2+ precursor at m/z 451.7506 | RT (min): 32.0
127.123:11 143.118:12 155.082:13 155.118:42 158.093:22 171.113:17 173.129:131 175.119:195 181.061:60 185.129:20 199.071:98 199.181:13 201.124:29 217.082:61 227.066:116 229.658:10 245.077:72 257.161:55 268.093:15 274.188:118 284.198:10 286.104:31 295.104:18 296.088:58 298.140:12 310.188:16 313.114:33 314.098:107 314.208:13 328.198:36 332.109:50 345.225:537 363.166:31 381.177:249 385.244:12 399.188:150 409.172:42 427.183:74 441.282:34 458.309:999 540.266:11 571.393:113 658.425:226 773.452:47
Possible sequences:
- EDSILAVR, 0.99
Theoretical neutral mass: 901.4869 Da
Mass error: -0.3 ppm
Explained intensity: 78%
Cleavages seen: 7 of 7
Order not fixed by the main ion series: none
Fragment annotation:
mz,ion
143.118,internal-AV-CO
158.093,y1-NH3
171.113,internal-AV
173.129,internal-SI-CO
175.119,y1
185.129,internal-LA
201.124,internal-SI
217.082,a2
227.066,b2-H2O
229.658,y4++
245.077,b2
257.161,y2-NH3
274.188,y2
284.198,internal-LAV
314.098,b3-H2O
314.208,internal-SIL
328.198,y3-NH3
332.109,b3
345.225,y3
385.244,internal-SILA
427.183,b4-H2O
441.282,y4-NH3
458.309,y4
540.266,b5-H2O
571.393,y5
658.425,y6
773.452,y7

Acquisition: Sample conditions: run type: standard. Peptide fragmentation: HCD. The sample consists of synthetic peptides.